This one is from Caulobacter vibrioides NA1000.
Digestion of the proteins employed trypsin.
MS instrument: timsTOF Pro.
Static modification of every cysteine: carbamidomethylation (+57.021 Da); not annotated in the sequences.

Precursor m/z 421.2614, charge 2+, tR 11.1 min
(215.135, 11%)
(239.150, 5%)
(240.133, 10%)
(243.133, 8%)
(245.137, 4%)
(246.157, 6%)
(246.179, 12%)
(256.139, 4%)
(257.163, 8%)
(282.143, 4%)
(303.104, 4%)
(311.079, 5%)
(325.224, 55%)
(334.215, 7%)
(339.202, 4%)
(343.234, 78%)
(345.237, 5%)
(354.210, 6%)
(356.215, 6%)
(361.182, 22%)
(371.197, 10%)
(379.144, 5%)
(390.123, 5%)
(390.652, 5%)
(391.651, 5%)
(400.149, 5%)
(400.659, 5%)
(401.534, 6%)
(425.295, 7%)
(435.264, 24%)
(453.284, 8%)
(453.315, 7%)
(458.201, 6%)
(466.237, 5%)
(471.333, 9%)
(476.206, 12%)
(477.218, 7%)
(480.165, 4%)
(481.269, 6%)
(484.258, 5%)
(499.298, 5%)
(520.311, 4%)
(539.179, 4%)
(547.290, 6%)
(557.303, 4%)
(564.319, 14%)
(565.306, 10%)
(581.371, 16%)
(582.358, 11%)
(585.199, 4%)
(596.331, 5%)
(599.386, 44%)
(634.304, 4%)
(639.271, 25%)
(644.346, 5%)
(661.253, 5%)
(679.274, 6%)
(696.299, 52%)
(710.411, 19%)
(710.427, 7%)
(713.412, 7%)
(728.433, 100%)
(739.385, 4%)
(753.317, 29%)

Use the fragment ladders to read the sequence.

Neutral precursor mass: 840.508 Da, from m/z 421.2614 at charge 2+.

y ions in order from the C-terminus, measured from water plus a proton (19.018):
y2 246.179: +227.161 = a gap that fits K + V (order open)
y3 343.234: +97.055 = P
y4 471.333: +128.099 = K
y5 599.386: +128.053 = Q
y6 728.433: +129.047 = E
Spacing between the final y ion and MH+: 113.08 = L/I

Start at 1.007 (a proton) and follow the b series from the N-terminus:
b2 243.133: +242.126 = a gap that fits E + L/I, or K + N (order open)
b3 371.197: +128.064 = Q
b5 596.331: +225.134 = a gap that fits K + P (order open)
Taking water and the last b ion from MH+ leaves 227.17 = a gap that fits K + V (order open)

Putting the steps together: LEQKP{227.161}. This is not a full sequence. Each L may be isoleucine.

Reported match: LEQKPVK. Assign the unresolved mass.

The gap of 227.161 is VK, calculated 227.163.
Its calculated mass is 840.507 Da, and the precursor gives 840.508.

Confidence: 99%
Identified fragments:
a_2: 215.135
b_2: 243.133
y_2: 246.179
y_3-18: 325.224
b_6-18^2: 339.202
y_3: 343.234
b_3: 371.197
internal QKPV: 453.284
y_4-18: 453.315
y_4: 471.333
b_4-18: 481.269
y_5-17: 582.358
b_5: 596.331
y_5: 599.386
y_6-18: 710.427
y_6: 728.433
Looks chimeric with: SGGYDDAR [z=2] - y_2 246.157, y_3 361.182, y_4 476.206, y_5 639.271, y_6 696.299, y_7 753.317